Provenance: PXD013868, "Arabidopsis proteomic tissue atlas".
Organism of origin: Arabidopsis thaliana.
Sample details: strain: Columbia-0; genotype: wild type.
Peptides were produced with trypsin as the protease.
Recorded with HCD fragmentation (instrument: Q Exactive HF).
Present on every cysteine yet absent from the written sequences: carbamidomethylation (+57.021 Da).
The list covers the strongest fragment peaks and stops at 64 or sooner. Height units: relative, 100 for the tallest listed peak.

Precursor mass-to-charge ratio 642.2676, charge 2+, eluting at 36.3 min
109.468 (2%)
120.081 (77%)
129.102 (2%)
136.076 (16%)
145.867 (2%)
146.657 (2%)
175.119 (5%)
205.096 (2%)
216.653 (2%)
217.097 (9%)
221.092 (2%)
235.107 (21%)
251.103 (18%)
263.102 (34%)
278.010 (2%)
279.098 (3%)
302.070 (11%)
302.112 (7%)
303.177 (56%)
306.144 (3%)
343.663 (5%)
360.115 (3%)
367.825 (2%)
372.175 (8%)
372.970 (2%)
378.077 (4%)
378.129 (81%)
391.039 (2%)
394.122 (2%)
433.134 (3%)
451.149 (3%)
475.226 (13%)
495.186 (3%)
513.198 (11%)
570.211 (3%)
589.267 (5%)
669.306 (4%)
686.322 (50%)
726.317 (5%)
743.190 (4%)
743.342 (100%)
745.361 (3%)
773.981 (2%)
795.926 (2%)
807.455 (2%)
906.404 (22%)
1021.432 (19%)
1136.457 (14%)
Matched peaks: {"743.342": "y7", "378.129": "b3", "120.081": "Imm-F", "303.177": "y2", "686.322": "y6", "263.102": "b2", "906.404": "y8", "235.107": "a2", "1021.432": "y9", "251.103": "internal DY-CO", "136.076": "Imm-Y", "1136.457": "y10", "475.226": "y4", "372.175": "y7(2+)", "726.317": "y7-NH3", "175.119": "y1", "343.663": "y6(2+)", "589.267": "y5", "360.115": "b3-H2O", "279.098": "internal DY", "451.149": "internal DDYG", "221.092": "internal YG", "394.122": "internal DDY"}
First choice: FDDYGPNGDQR [0.99]
Mods: none | Formula: C54H74N16O21 | Precursor mass error: -0.6 ppm | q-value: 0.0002 | Precursor neutral mass: 1282.521 Da | Residues the ladder does not order: G8-D9